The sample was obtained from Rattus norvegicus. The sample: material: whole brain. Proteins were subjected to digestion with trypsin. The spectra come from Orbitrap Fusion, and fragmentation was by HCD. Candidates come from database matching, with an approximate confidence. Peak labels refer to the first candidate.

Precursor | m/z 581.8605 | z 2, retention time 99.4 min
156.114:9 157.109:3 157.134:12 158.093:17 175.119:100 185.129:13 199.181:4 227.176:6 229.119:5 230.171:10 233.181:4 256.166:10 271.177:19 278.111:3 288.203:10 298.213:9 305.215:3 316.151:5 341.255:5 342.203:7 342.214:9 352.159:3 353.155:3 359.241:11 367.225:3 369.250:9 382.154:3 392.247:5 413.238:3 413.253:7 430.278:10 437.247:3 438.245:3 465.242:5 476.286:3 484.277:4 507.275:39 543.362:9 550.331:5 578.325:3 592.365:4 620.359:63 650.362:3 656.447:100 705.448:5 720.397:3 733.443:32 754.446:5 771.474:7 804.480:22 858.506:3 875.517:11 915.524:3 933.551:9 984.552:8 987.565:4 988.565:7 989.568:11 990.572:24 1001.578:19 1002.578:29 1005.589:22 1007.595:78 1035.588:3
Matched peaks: y1-H2O+ = 157.109; int LA-CO = 157.134; y1-NH3+ = 158.093; y1+ = 175.119; int LA = 185.129; int LL-CO = 199.181; int LL = 227.176; int DL = 229.119; int LAA = 256.166; y2-NH3+ = 271.177; y2+ = 288.203; int LLA = 298.213; tag ion = 305.215; int DLL = 342.203; y3-NH3+ = 342.214; y3+ = 359.241; int LLAA = 369.250; b1+ = 392.247; int DLLA = 413.238; y4-NH3+ = 413.253; y4+ = 430.278; b2+ = 507.275; y5+ = 543.362; a3+ = 592.365; b3+ = 620.359; y6+ = 656.447; a4+ = 705.448; b4+ = 733.443; y7-NH3+ = 754.446; y7+ = 771.474; b5+ = 804.480; b6+ = 875.517
Interpretation: (tmtpro)-SDLLAAIR (0.99)
Modifications: a TMTpro tag on the N-terminus
Elemental formula: C45[13C]7H92N12[15N]2O15
Monoisotopic mass: 1161.7042 Da
Mass error: +1.9 ppm
Intensity explained: 65%
Bonds covered: 7 of 7
Protein's organism: Rattus norvegicus
Neutral mass: 1161.706 Da
Order not fixed by the main ion series: none